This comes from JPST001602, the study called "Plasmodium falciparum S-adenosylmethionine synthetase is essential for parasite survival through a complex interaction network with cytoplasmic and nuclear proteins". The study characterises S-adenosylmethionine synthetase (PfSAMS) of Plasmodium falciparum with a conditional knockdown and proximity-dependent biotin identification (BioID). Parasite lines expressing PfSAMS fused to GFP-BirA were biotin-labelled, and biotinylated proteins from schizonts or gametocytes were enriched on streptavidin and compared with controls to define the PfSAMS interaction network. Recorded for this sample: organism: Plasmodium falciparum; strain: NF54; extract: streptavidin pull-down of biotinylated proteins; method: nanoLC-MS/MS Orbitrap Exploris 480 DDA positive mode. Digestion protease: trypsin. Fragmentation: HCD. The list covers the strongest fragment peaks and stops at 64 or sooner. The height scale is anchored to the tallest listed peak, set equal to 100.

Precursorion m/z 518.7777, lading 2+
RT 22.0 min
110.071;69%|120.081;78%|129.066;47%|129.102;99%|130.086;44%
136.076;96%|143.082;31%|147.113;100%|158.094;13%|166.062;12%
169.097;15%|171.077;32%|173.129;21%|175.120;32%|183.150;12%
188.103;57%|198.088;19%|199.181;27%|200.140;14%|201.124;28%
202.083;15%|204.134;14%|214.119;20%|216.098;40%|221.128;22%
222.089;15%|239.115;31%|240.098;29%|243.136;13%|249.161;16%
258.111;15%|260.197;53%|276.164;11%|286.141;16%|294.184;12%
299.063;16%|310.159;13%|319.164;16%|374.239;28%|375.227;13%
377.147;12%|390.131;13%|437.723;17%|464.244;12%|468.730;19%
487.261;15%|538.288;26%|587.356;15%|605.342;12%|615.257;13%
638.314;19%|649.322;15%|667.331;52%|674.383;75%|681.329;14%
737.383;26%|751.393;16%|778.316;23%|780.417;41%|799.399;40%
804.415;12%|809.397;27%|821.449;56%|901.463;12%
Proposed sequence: NTFSNVNIK, 0.99
Mods: none; Calculated mass: 1035.5349 Da; Precursor mass error: +5.7 ppm; Matched intensity: 37%
Assigned peaks: y1 = 147.113; y2 = 260.197; y3 = 374.239; y5 = 587.356; y6 = 674.383; y7 = 821.449; b2 = 216.098; y1-H2O = 129.102; y1-NH3 = 130.086; y7-NH3 = 804.415; b2-H2O = 198.088; a2 = 188.103; Imm-F = 120.081